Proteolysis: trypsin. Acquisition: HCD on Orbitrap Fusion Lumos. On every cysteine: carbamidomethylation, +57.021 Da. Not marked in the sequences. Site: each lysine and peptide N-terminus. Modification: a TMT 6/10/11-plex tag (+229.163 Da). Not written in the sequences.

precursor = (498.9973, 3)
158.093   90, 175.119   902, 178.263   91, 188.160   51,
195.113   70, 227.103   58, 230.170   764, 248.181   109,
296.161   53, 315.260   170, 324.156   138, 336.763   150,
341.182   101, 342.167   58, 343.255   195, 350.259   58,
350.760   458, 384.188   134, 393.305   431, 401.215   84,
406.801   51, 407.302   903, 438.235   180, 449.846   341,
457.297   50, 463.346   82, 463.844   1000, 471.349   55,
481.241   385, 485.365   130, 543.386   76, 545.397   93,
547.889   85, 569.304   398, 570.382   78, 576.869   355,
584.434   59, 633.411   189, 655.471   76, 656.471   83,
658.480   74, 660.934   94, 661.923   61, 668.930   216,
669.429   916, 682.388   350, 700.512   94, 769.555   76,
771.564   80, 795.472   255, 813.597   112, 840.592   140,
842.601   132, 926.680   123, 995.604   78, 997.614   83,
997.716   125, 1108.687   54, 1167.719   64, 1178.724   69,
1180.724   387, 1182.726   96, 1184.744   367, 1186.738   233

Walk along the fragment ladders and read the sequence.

For the precursor at m/z 498.9973 in charge state 3+, the neutral mass is 1493.970 Da.

y series from the C-terminal end, starting value H2O + H+ (19.018):
y1 175.119: +156.101 = R
y3 401.215: +226.096 = a gap that fits E + P (order open)
y5 569.304: +168.089 = a gap that fits A + P (order open)
y6 682.388: +113.084 = L/I
y7 795.472: +113.084 = L/I
The last y ion falls 699.51 short of MH+, which corresponds to a gap that fits K(+229.16) + L/I, after taking off the terminal +229.16 (order open)

b series read N-terminus first; origin at a proton (1.007):
b1 343.255: +342.248 = L/I with the terminal +229.16
b2 700.512: +357.257 = K(+229.16)
b3 813.597: +113.085 = L/I
b4 926.680: +113.083 = L/I
b5 997.716: +71.036 = A

Across the two ladders, b 997.716 to the complement of y 401.215: 97.05 = P

What the steps support is LKLLAP[226.096]R; they leave the rest open. I and L are not distinguished.

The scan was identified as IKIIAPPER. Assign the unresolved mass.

- PE: calculated 226.095, observed 226.096
Calculated mass 1493.970 Da; observed 1493.970 Da.

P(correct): 0.99
Interpreted peaks: {"y1-NH3": 158.093, "y1": 175.119, "internal PP": 195.113, "internal PE": 227.103, "tag ion": 230.170, "a1": 315.260, "internal PPE": 324.156, "b1": 343.255, "b2++": 350.760, "y3-NH3": 384.188, "y3": 401.215, "b3++": 407.302, "b4++": 463.844, "internal KI": 471.349, "y4-NH3": 481.241, "b6++": 547.889, "y5": 569.304, "y8++": 576.869, "internal KII": 584.434, "internal KIIA": 655.471, "b8++": 660.934, "y6": 682.388, "b2": 700.512, "y7": 795.472, "b3": 813.597, "b4": 926.680, "b5": 997.716}